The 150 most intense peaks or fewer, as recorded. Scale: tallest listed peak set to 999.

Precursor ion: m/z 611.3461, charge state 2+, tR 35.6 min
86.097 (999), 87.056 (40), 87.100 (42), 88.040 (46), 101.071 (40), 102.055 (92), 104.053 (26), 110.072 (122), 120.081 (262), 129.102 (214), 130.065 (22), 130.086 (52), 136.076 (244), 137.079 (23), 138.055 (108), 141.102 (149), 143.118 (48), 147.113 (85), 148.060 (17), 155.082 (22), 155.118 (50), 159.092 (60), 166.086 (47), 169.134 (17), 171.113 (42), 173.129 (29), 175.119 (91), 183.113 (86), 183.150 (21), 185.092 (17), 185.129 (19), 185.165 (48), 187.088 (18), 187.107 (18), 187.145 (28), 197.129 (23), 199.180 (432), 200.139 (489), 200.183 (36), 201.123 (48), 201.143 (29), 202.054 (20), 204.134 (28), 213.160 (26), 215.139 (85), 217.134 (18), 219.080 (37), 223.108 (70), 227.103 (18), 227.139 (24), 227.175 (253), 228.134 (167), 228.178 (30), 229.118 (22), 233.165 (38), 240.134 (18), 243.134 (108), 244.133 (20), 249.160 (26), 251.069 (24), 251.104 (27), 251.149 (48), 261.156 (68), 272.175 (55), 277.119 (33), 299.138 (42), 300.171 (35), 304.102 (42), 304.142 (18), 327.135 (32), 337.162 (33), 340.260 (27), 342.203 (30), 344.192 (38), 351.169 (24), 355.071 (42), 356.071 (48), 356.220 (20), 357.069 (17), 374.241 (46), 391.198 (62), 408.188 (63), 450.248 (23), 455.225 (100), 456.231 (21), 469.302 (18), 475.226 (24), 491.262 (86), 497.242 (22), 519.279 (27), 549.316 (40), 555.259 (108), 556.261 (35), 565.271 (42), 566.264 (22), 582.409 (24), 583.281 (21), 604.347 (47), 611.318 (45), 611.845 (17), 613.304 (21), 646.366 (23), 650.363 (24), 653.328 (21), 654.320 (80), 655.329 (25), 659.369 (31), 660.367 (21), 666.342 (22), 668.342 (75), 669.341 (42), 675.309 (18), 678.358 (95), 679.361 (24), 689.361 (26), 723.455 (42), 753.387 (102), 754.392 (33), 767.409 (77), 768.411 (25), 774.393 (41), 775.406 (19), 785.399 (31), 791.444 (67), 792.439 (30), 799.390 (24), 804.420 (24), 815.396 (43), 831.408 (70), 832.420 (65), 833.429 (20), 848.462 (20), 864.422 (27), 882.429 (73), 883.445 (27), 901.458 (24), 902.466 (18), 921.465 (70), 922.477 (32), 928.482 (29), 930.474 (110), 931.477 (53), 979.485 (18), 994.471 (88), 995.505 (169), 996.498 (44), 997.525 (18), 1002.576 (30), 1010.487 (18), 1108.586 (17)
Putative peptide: LILEVAQHLGE
Posterior probability: 70%
Other possibilities: anything else (prob. 30%)
Neutral mass: 1220.678 Da
What each peak is: [(86.097, "Imm-L/I"), (87.100, "Imm-L/I iso1"), (101.071, "Imm-Q"), (102.055, "Imm-E"), (110.072, "Imm-H"), (148.060, "y1"), (199.180, "a2"), (200.183, "a2 iso1"), (227.175, "b2"), (228.178, "b2 iso1"), (337.162, "int(AQH)"), (340.260, "b3"), (342.203, "int(LEV)"), (356.220, "int(ILE)"), (450.248, "int(AQHL)"), (455.225, "y4"), (456.231, "y4 iso1"), (469.302, "b4"), (565.271, "y5-H2O"), (583.281, "y5"), (654.320, "y6"), (655.329, "y6 iso1"), (753.387, "y7"), (754.392, "y7 iso1"), (864.422, "y8-H2O"), (882.429, "y8"), (995.505, "y9")]

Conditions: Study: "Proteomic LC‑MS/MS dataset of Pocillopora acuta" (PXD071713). Sample: Pocillopora acuta. Sample details: material: whole larvae (pool of 10); time: stage 4 settler. Digest: trypsin. The instrument was Q Exactive HF, and the fragmentation method was HCD.